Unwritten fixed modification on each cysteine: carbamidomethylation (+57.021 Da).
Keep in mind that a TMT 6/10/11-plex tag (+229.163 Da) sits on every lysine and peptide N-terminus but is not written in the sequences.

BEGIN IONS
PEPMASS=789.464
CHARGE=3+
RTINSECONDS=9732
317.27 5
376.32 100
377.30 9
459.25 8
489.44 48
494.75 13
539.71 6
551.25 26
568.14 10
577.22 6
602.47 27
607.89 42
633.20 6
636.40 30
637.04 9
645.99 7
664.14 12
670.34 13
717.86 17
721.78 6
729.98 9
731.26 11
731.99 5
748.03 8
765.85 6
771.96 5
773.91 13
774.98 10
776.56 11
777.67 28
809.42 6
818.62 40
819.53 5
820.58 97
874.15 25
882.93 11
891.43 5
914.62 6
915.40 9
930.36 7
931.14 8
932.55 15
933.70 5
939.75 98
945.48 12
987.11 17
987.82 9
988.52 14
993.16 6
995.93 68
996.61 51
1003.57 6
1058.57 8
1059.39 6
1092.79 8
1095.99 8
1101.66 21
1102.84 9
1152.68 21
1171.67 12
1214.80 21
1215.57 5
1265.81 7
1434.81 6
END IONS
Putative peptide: SIFSGVPAILGYNSELLK - very high
Calculated monoisotopic mass: 2365.3663 Da
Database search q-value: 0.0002
From protein: Guanine exchange factor for Rac 30 (PAPYR_3064, A0ABQ8UPQ0)
Observed mass: 2365.370 Da
Residues whose order the peaks leave open: I2-V6, N13-E15
Interpreted peaks: b1 317.27 | y1 376.32 | y1 isotope 377.30 | b7²⁺ 459.25 | y2 489.44 | b9²⁺ 551.25 | y3 602.47 | b10²⁺ 607.89 | b11²⁺ 636.40 | b12²⁺ 717.86 | y12²⁺ 773.91 | b14-H2O²⁺ 809.42 | y5 or b14²⁺ 818.62 | b6 820.58 | b15-H2O²⁺ 874.15 | b15²⁺ 882.93 | y6-H2O 914.62 | y6 932.55 | y6 isotope 933.70 | b16²⁺ 939.75 | b17-H2O²⁺ 987.11 | b8 988.52 | b17²⁺ 995.93 | b9 1101.66 | b9 isotope 1102.84 | y8 1152.68 | b10 1214.80 | y9 1265.81 | b12 1434.81

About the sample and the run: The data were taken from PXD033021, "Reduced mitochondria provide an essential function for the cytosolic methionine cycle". The sample analysed here came from Paratrimastix pyriformis. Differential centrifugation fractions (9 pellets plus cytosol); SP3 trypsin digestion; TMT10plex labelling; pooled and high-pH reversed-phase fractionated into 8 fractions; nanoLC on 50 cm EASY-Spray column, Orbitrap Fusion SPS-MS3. The sample: material: cells; tmt channels: differential centrifugation subcellular fractions (LOPIT). The digestion used trypsin. Instrument used: Orbitrap Fusion. Fragmentation used: CID. MS2 resolution: low (0.5 m/z tolerance).